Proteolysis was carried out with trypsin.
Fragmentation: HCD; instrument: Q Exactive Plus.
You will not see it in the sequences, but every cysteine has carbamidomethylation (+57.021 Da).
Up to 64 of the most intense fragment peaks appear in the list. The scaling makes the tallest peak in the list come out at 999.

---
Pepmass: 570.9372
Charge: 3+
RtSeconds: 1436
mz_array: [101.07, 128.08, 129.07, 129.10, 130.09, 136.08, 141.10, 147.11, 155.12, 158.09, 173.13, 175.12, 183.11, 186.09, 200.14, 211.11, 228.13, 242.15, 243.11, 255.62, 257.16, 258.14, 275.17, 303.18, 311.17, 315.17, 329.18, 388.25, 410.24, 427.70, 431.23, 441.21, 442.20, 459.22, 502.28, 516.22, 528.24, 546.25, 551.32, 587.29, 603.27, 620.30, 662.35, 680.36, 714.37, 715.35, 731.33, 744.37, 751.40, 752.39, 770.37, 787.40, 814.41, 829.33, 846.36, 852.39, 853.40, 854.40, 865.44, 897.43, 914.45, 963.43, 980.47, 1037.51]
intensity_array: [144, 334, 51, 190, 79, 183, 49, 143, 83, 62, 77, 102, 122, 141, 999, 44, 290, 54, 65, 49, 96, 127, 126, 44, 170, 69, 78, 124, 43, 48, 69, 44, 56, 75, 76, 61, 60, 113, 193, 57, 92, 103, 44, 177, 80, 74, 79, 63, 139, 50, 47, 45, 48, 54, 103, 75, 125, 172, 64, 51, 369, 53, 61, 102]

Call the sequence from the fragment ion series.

Precursor: m/z 570.9372; charge: 3+; neutral mass: 1709.790 Da.

y-ion series, C-terminus onward, starting at 19.018 (water plus a proton):
y1 147.11: +128.09 = K
y2 275.17: +128.06 = Q
y3 388.25: +113.08 = L/I
y4 551.32: +163.07 = Y
y5 680.36: +129.04 = E
y6 751.40: +71.04 = A
y7 865.44: +114.04 = N
y8 980.47: +115.03 = D
Delta mass, final y ion to intact peptide (MH+): 730.33 = a stretch of undetermined residues

Reading the b ions from the N-terminus, with a proton (1.007) as the start:
b2 200.14: +199.13 = a gap, perhaps A + K
b3 315.17: +115.03 = D
b5 459.22: +144.05 = a gap, perhaps G + S
b6 546.25: +87.03 = S
b7 603.27: +57.02 = G
b8 731.33: +128.06 = Q
b9 846.36: +115.03 = D

Result: [gap 199.13]D[gap 144.05]SGQDNAEYLQK, incomplete where a mass is shown. L is written for L/I.

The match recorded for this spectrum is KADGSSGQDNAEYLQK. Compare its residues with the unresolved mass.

KA weighs 199.132, for the gap of 199.13.
GS weighs 144.053, for the gap of 144.05.
The whole peptide comes to 1709.786 Da, against 1709.790 measured.

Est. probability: 99%
Ions assigned:
200.14  b2
551.32  y4
129.10  y1-H2O
136.08  imm(Y)
680.36  y5
101.07  imm(Q)
147.11  y1
186.09  GQ internal
751.40  y6
258.14  y2-NH3
275.17  y2
388.25  y3
183.11  b2-NH3
546.25  b6
846.36  b9
257.16  y2-H2O
603.27  b7
731.33  b8
130.09  y1-NH3
459.22  b5
315.17  b3
865.44  y7
158.09  GQ-CO internal
516.22  b11(2+)
980.47  y8
528.24  b6-H2O
242.15  LQ internal
829.33  b9-NH3
963.43  y8-NH3
662.35  y5-H2O
441.21  b5-H2O